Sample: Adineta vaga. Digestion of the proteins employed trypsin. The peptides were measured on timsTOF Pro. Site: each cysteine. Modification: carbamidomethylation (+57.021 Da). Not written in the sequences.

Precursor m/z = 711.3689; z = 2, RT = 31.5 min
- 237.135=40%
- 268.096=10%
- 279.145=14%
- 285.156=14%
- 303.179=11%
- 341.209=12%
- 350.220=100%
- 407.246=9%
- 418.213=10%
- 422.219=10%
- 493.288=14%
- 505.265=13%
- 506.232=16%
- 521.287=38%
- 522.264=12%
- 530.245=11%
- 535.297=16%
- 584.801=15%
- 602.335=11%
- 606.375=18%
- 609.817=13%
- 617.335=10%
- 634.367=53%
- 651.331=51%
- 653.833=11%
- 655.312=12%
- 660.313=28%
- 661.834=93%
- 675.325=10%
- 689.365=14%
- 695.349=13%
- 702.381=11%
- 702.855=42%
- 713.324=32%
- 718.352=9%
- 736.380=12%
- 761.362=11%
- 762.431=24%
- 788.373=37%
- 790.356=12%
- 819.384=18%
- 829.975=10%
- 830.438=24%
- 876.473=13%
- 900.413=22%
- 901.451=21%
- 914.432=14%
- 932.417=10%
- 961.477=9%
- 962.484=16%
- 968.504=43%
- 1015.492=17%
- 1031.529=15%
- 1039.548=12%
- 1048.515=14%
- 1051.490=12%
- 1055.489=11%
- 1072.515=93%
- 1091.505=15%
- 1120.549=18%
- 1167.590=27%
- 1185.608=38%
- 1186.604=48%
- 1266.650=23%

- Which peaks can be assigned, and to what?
  901.451: y7
1015.492: y8 +N
1072.515: y9 +G
1185.608: y10 +I
661.834: y11(2+) +H
237.135: b2 +VH
350.220: b3 +I
407.246: b4 +G
521.287: b5 +N
1266.650: b11
1055.489: y9-NH3
584.801: y10-NH3(2+)
602.335: b6-H2O
493.288: a5
702.855: p-NH3(2+)
285.156: internal-IGN
1186.604: y10 isotope

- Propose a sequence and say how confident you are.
  VHIGNVQNQYIH (prob. 99%)